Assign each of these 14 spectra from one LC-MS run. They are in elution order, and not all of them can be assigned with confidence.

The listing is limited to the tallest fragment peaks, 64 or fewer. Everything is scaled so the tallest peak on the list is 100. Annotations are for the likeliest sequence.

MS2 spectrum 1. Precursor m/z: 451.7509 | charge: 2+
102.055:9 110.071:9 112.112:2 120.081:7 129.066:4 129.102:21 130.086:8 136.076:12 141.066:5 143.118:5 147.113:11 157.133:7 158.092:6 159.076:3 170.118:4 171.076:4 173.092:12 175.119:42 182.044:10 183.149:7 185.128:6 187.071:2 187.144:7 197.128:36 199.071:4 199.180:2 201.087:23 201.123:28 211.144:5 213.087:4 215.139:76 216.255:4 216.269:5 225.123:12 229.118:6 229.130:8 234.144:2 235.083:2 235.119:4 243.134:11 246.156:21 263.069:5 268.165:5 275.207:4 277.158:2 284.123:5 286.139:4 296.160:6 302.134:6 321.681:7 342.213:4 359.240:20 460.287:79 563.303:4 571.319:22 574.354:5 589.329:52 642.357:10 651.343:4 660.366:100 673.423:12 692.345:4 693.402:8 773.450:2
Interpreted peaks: -
Interpretation: none found

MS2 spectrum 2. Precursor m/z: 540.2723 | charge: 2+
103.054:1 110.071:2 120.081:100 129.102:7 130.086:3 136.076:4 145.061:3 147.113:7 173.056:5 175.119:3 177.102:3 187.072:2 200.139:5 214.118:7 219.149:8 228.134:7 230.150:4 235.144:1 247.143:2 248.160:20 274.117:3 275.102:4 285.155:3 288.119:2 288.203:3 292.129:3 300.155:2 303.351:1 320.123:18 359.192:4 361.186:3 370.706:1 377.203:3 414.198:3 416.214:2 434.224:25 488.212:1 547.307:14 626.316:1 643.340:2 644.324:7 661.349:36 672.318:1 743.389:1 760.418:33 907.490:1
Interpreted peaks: -
Interpretation: no peptide assigned

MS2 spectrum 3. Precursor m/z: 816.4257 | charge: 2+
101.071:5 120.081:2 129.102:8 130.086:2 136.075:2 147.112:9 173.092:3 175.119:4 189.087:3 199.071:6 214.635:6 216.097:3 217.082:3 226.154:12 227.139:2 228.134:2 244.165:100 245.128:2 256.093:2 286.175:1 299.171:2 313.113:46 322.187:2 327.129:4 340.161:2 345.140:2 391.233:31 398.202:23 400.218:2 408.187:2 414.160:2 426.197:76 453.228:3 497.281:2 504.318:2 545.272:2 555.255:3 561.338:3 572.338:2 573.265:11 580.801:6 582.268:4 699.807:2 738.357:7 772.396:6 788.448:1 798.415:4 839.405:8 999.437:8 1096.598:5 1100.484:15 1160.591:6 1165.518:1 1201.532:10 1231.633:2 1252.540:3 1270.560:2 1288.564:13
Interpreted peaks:
101.071  immonium Q
129.102  y1-H2O
130.086  y1-NH3
147.112  y1
173.092  b2
286.175  b3
400.218  b4
580.801  y11(2+)
788.448  y8
1096.598  y11-CH4SO
1160.591  y11
1231.633  y12
Interpretation: TAINAPM(ox)QGTAADIIK via the M+1 peak
Estimated probability: 0.70

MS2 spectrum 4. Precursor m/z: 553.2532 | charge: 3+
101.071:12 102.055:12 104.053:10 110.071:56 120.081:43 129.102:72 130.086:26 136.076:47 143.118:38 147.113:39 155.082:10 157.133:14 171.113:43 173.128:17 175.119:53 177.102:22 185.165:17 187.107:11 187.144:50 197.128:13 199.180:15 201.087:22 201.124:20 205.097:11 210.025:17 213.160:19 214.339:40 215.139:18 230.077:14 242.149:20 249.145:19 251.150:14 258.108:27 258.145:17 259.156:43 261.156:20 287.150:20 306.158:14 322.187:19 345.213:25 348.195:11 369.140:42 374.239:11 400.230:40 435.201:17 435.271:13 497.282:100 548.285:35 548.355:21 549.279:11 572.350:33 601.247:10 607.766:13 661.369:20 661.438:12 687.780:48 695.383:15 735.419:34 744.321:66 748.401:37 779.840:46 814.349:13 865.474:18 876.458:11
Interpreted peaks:
101.071  immonium Q
104.053  immonium M
136.076  immonium Y
143.118  a2
171.113  b2
175.119  y1
249.145  y5(2+)
400.230  y4
497.282  y5
607.766  y11(2+)
687.780  y12(2+)
744.321  y13(2+)
779.840  y14(2+)
Interpretation: VALC(cam)YGQMSEPPGAR + a sodium ion in place of a proton (+21.982 Da) (site open)
Estimated probability: 0.90

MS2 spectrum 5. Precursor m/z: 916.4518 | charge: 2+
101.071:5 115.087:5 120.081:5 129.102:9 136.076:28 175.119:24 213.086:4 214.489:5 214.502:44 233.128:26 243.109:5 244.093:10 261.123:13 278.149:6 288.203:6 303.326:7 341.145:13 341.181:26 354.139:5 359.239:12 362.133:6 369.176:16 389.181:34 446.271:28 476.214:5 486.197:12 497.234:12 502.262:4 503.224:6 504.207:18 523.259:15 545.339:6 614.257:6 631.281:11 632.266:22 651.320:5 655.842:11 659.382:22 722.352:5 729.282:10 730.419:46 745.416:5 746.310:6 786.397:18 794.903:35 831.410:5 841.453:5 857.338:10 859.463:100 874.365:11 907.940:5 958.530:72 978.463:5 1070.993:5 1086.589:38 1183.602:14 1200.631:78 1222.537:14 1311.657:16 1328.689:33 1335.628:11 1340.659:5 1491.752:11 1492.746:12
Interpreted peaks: -
Interpretation: unknown

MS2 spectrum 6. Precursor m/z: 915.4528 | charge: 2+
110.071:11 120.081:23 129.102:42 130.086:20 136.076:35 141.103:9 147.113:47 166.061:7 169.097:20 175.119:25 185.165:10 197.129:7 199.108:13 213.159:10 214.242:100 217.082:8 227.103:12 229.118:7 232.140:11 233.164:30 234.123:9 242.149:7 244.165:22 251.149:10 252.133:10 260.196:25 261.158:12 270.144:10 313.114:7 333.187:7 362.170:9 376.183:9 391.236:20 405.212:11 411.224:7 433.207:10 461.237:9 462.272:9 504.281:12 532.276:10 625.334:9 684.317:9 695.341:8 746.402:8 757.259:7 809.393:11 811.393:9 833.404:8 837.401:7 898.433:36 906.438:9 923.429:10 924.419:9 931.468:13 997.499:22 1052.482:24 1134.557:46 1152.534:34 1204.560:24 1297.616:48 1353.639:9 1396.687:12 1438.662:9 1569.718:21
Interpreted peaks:
110.071  immonium H
129.102  y1-H2O
130.086  y1-NH3
136.076  immonium Y
147.113  y1
197.129  b2
199.108  int(PT)
260.196  y2
362.170  int(PTY)
391.236  y3
433.207  int(PTYA)
461.237  b4
462.272  y4
504.281  a5
532.276  b5
625.334  y5
684.317  b12(2+)
695.341  b6
811.393  y7
898.433  y8
906.438  precursor-NH3(2+)
931.468  b8
997.499  y9
1134.557  y10
1204.560  b11
1297.616  y11
1438.662  b13
1569.718  b14
Interpretation: VPTYAYHVSGEYAMLK via the M+1 peak
Estimated probability: 0.99
Calculated mass: 1827.8866 Da | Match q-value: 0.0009

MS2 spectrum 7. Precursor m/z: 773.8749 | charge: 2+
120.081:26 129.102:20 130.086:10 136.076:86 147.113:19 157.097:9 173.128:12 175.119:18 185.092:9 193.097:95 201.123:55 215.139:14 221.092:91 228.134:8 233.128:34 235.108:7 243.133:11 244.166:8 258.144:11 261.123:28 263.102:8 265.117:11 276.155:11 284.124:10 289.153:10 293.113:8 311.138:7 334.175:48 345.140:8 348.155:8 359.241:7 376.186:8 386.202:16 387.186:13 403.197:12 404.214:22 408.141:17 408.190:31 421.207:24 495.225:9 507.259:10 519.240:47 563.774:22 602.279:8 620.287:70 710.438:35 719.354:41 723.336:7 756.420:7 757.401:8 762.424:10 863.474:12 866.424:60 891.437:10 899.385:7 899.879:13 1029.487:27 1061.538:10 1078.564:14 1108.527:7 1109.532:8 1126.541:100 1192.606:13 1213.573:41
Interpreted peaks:
120.081  immonium F
129.102  y1-H2O
130.086  y1-NH3
136.076  immonium Y
147.113  y1
157.097  int(SP-CO)
173.128  int(LS-CO)
185.092  int(SP)
193.097  a2
201.123  int(LS)
221.092  b2
233.128  int(PY-CO)
258.144  y2-H2O
261.123  int(PY)
276.155  y2
311.138  int(YF)
334.175  b3
345.140  int(TN(deam)Q)
348.155  int(SPY)
386.202  y3-H2O
387.186  y3-NH3
403.197  b4-H2O
404.214  y3
408.190  int(PYF)
421.207  b4
495.225  int(SPYF)
507.259  int(PYFV)
519.240  y4
563.774  y9(2+)
602.279  y5-H2O
620.287  y5
719.354  y6
723.336  int(PYFVTN(deam))
866.424  y7
1029.487  y8
1108.527  y9-H2O
1109.532  y9-H2O 13C
1126.541  y9
1213.573  y10
Interpretation: GYLSPYFVTN(deam)QEK
Estimated probability: 0.99
Calculated mass: 1545.7351 Da | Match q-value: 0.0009

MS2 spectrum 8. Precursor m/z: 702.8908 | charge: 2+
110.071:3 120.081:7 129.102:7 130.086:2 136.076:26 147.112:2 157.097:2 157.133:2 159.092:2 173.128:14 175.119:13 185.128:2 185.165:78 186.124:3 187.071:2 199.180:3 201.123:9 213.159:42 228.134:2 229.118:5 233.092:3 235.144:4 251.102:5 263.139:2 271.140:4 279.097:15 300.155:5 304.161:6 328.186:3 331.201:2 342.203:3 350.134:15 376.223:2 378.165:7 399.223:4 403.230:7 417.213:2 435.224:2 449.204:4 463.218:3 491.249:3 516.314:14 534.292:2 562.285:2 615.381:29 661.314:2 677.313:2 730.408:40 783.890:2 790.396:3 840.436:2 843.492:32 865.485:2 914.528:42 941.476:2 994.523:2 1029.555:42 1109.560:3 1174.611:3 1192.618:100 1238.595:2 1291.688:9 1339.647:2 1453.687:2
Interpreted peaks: -
Interpretation: unknown

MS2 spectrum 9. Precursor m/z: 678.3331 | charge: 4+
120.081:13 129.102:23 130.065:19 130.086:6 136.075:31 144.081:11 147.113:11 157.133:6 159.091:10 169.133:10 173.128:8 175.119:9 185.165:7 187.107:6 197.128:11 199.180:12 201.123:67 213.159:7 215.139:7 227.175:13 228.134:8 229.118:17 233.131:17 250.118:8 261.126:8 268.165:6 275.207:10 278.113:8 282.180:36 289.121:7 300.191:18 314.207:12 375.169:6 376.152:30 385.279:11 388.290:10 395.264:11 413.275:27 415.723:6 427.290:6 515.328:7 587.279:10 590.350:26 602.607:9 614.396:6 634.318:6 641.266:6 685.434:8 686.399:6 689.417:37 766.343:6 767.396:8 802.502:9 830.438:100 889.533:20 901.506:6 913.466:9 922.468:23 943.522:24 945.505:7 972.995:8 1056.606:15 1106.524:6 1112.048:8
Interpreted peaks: -
Interpretation: no reliable match

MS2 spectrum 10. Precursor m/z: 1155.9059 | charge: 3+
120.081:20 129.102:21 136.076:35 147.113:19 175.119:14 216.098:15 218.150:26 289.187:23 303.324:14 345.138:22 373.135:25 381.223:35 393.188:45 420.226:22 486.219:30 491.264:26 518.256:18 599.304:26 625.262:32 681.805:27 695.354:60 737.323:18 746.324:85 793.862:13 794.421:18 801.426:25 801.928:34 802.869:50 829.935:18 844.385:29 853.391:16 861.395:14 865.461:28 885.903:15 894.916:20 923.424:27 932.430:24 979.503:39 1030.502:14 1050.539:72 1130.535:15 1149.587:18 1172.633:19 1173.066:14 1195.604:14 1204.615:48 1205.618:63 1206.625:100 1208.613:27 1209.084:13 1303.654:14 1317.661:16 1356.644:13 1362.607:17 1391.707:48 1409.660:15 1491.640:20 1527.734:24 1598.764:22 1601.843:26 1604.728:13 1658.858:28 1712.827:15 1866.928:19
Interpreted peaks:
120.081  immonium F
129.102  y1-H2O
136.076  immonium Y
147.113  y1
218.150  y2
289.187  y3
393.188  b4
420.226  y4
491.264  y5
625.262  b12(2+)
695.354  y7
794.421  y8
865.461  y9
979.503  y10
1050.539  y11
Interpretation: TPGHPEYGHTDGVEITTGPLGQGIANAVGFAMAAK via the M+1 peak
Estimated probability: 0.90
Calculated mass: 3463.6831 Da | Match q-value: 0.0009

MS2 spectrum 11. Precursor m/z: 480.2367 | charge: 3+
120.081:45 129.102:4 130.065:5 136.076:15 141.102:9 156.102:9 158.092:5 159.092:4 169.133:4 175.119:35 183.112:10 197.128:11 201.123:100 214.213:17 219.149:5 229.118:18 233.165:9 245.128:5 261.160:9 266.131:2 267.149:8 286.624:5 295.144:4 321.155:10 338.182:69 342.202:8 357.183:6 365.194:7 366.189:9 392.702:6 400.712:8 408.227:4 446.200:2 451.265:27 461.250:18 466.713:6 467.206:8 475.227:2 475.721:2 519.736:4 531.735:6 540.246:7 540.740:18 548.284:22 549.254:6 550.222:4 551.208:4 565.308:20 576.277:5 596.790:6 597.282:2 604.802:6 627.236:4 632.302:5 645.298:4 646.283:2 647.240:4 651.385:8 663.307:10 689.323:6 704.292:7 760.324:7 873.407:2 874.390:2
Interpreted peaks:
120.081  immonium F
136.076  immonium Y
158.092  y1-NH3
175.119  y1
201.123  a2
229.118  b2
233.165  int(LF-CO)
261.160  int(LF)
267.149  int(FF-CO)
295.144  int(FF)
321.155  y2-NH3
338.182  y2
342.202  b3
408.227  int(LFF)
451.265  y3
466.713  y7-H2O(2+)
467.206  y7-NH3(2+)
475.721  y7(2+)
540.246  y8-H2O(2+)
540.740  y8-NH3(2+)
548.284  y4-NH3
549.254  y8(2+)
565.308  y4
596.790  y9-H2O(2+)
597.282  y9-NH3(2+)
704.292  y5
874.390  b7
Interpretation: DILFFVDNIYR + an aluminium ion in place of three protons (+23.958 Da) (site open)
Estimated probability: 0.90

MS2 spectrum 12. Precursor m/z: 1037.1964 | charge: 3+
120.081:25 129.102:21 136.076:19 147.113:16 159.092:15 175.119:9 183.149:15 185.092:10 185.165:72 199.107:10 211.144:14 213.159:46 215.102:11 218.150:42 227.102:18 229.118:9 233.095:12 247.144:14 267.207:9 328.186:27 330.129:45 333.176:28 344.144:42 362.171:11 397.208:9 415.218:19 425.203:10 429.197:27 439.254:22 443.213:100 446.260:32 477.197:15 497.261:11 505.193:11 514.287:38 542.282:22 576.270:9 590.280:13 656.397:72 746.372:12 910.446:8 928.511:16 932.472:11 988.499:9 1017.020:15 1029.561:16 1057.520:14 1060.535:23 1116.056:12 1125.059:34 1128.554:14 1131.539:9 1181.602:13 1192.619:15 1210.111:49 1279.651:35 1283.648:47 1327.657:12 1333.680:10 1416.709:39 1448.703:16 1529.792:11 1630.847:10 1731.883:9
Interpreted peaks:
120.081  immonium F
129.102  y1-H2O
136.076  immonium Y
147.113  y1
183.149  int(PI-CO)
185.165  a2
211.144  int(PI)
213.159  b2
218.150  y2
229.118  int(LD)
328.186  b3
333.176  y3
344.144  int(LDD)
362.171  int(LM(ox)T)
415.218  a4
425.203  b4-H2O
439.254  int(PILD)
443.213  b4
446.260  y4
656.397  y6
928.511  y9
1029.561  y10
1192.619  y11
1279.651  y12
1416.709  y13
1529.792  y14
1630.847  y15
1731.883  y16
Interpretation: VLDDAFGIESALM(ox)TTIHSYTGSQPILDAK
Estimated probability: 0.90
Calculated mass: 3108.5325 Da | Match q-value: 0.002

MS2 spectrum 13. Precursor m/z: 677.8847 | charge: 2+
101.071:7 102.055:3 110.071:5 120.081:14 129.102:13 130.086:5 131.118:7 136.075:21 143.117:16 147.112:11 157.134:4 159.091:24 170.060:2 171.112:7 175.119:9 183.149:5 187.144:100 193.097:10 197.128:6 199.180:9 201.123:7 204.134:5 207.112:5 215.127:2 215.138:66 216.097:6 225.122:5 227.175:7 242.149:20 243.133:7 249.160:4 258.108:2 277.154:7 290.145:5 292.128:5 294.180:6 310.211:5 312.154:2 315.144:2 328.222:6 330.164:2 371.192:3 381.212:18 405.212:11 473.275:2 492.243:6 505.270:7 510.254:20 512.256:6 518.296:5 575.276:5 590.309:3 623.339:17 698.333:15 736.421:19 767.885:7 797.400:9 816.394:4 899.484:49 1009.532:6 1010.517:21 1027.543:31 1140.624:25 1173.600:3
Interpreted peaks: -
Interpretation: no confident match

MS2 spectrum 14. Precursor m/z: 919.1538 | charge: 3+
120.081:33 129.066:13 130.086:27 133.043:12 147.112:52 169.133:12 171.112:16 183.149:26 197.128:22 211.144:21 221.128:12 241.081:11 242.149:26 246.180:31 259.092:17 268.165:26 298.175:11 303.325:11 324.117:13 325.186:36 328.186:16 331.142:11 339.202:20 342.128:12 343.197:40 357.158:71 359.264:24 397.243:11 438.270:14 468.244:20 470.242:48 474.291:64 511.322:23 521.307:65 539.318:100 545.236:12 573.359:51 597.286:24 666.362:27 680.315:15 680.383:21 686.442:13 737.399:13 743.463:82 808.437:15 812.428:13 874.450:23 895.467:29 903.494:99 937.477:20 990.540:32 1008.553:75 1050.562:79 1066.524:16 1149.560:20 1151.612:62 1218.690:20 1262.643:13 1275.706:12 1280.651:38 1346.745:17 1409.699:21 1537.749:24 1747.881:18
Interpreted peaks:
120.081  immonium F
130.086  y1-NH3
147.112  y1
171.112  b2
242.149  b3
246.180  y2
298.175  int(TPV)
325.186  b4-H2O
328.186  int(VDL)
339.202  int(PLQ)
343.197  b4
359.264  y3
438.270  int(VPLQ)
470.242  int(PLQM)
474.291  y4
511.322  a6
521.307  b6-H2O
539.318  b6
573.359  y5
666.362  int(PVPLQM)
874.450  y16(2+)
990.540  b10-H2O
1008.553  b10
Interpretation: LGATPVPLQMT(fo)IGAEDEFKGVVDLVK
Estimated probability: 0.30
Lower-ranked matches: LGATPVPLQMTIGAEDEFK(fo)GVVDLVK, probability 0.10
These differ only in where the modification sits.

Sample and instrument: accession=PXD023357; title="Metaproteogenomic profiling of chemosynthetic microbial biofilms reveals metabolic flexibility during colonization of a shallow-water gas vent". Sample details: organism: microbial mat metagenome (Epsilon- and Gammaproteobacteria); material: filamentous microbial biofilm; setting: shallow-water marine gas vent, about 3 m depth; extract: total protein, Laemmli buffer and urea, in-gel trypsin digest; method: label-free nanoLC-MS/MS, C18, Q Exactive HF, data-dependent acquisition. Proteins were subjected to digestion with trypsin.